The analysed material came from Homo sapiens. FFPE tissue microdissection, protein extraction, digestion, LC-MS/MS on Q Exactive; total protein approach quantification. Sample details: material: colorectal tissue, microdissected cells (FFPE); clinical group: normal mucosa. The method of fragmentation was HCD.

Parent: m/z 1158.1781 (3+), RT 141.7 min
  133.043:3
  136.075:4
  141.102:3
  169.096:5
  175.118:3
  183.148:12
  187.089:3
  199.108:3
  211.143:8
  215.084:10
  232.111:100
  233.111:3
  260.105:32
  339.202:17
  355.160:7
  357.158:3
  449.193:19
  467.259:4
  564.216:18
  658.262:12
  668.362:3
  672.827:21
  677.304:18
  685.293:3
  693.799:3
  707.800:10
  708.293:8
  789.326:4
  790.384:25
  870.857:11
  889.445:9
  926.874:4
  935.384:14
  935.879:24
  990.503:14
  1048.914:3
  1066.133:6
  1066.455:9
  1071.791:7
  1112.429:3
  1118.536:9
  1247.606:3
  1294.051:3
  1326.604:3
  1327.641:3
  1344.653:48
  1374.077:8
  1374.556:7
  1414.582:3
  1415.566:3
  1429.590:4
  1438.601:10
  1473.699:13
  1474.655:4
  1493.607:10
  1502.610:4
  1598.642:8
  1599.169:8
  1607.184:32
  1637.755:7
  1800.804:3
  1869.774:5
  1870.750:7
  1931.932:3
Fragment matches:
175.118: y1 +R
449.193: y3 +NC(+57.02)
564.216: y4 +D
677.304: y5 +I
790.384: y6 +L
889.445: y7 +V
990.503: y8 +T
1247.606: y10 +EQ
1344.653: y11 +P
672.827: y11++
1473.699: y12 +E
1294.051: y21++
1374.077: y22++ +C(+57.02)
1607.184: y26++
260.105: b2 +C(+57.02)V
357.158: b3 +P
1327.641: y11-NH3
1429.590: y23-NH3++
1493.607: y24-NH3++
133.043: a1
232.111: a2
183.148: int. PI-CO
211.143: int. PI
339.202: int. PIQ
355.160: int. PEQ
467.259: int. PIQQ
668.362: int. PEQTVL
136.075: immonium Y
Assignment: C(+57.02)VPIQQC(+57.02)GC(+57.02)YHNGVYYEPEQTVLIDNC(+57.02)R (very strong, 99%)
Formula: C147H222N42O48S4; Theoretical neutral mass: 3471.5105 Da; Intensity explained: 66%; Backbone bonds with an ion: 14 of 27; Source protein: IgGFc-binding protein (FCGBP, Q9Y6R7); Observed mass: 3471.512 Da; Order not fixed by the main ion series: C1-V2, I4-Q6, G8-Y16, E19-Q20, N26-C27